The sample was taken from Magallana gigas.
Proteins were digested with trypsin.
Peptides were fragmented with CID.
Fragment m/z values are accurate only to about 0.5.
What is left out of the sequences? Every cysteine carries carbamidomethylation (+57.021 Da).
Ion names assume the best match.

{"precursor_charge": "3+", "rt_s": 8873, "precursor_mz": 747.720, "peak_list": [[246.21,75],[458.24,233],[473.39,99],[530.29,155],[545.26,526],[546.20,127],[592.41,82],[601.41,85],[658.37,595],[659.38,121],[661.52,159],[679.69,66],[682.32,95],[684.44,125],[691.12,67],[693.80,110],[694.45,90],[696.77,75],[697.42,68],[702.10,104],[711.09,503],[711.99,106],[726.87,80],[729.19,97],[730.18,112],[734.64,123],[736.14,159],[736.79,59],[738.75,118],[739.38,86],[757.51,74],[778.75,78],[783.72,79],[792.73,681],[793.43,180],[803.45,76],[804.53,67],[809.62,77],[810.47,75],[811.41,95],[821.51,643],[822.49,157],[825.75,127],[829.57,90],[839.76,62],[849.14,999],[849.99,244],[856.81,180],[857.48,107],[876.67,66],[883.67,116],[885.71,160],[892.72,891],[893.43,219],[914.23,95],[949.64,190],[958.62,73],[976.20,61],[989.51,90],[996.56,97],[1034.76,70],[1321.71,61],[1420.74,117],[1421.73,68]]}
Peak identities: b14²⁺ = 849.14 | b15²⁺ = 892.72 | b13²⁺ = 792.73 | y7 = 821.51 | y6 = 658.37 | y5 = 545.26 | b12²⁺ = 711.09 | y4 = 458.24 | b11²⁺ = 661.52 | y7 13C = 822.49 | y5 13C = 546.20 | y14²⁺ = 825.75 | y6 13C = 659.38 | b12 = 1420.74 | b15-H2O²⁺ = 883.67 | b12-H2O²⁺ = 702.10 | y12-H2O²⁺ = 694.45 | b17-H2O²⁺ = 989.51 | b6 = 739.38 | b5 = 592.41 | y7-H2O = 803.45 | y2 = 246.21 | b12 13C = 1421.73 | b11 = 1321.71
Call: SYLDLFPKEDLVYLSPDAR [fairly confident]
Modified residues: none | Theoretical neutral mass: 2240.1365 Da | Bond coverage: 8 of 18 | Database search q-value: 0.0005 | Precursor neutral mass: 2240.138 Da | Residues whose order the peaks leave open: S1-L5, P7-L11, P16-D17, A18-R19